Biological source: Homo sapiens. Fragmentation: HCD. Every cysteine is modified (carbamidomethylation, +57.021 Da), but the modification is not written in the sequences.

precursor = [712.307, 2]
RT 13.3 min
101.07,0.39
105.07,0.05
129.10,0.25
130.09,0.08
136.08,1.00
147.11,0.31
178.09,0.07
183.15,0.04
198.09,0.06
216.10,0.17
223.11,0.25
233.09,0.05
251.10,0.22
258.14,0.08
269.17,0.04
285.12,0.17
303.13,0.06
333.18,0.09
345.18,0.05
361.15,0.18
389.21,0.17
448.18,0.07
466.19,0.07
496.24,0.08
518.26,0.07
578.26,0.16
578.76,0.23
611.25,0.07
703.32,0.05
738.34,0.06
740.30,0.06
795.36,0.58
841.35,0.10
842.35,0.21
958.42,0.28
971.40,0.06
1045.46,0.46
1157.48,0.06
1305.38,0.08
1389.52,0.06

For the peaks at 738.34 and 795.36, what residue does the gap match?
The residue matching the gap of 57.02 is glycine (G), residue mass 57.02.

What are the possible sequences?
YSQSYGGYENQK [99%]

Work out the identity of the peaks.
  101.07 immonium Q
  129.10 y1-H2O
  130.09 y1-NH3
  136.08 immonium Y
  147.11 y1
  198.09 int. SQ-H2O
  216.10 int. SQ
  223.11 a2
  233.09 b2-H2O
  251.10 b2
  258.14 y2-NH3
  285.12 int. SQS-H2O
  303.13 int. SQS
  361.15 b3-H2O
  389.21 y3
  448.18 b4-H2O
  466.19 b4
  518.26 y4
  578.26 y10-H2O²⁺
  578.76 y10-H2O²⁺+i
  611.25 b5-H2O
  738.34 y6
  795.36 y7
  958.42 y8
  1045.46 y9

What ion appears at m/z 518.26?
The annotation at m/z 518.26 is y4, which stands for the last 4 residues (ENQK), charge 1+.

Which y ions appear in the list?
y1, y3, y4, y6, y7, y8 and y9.

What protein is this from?
TATA-binding protein-associated factor 2N (TAF15, Q92804), residues 63 to 74.

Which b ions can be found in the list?
b2 and b4.